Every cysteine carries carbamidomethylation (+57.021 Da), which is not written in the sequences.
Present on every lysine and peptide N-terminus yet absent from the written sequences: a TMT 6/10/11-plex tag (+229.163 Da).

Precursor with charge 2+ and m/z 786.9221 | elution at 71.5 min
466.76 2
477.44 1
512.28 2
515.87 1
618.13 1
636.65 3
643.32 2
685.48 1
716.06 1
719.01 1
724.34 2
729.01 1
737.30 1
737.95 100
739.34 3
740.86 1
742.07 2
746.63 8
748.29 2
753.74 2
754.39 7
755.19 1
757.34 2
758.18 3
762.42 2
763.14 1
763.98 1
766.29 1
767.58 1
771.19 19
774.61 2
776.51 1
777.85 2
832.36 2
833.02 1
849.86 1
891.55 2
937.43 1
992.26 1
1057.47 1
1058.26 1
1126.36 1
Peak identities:
832.36 → y5
512.28 → b3-H3PO4
643.32 → b4-H3PO4
724.34 → b4-NH3
737.95 → p-H3PO4(2+)
Sequence: RGS(ph)MPVPYK
Match probability: 85%
Also possible: -
Modifications: phosphorylation on S3 | Formula: C62[13C]8H116N15[15N]2O19PS | Precursor error: -0.3 ppm | Matched intensity: 56% | Cleavages seen: 1 of 8 | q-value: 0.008 | Residues the ladder does not order: R1-M4, P5-K9

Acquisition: Taxon: Mus musculus. The protease used was trypsin. Which instrument and fragmentation? Orbitrap Fusion and CID. Low-resolution MS/MS; allow 0.5 m/z on fragment masses.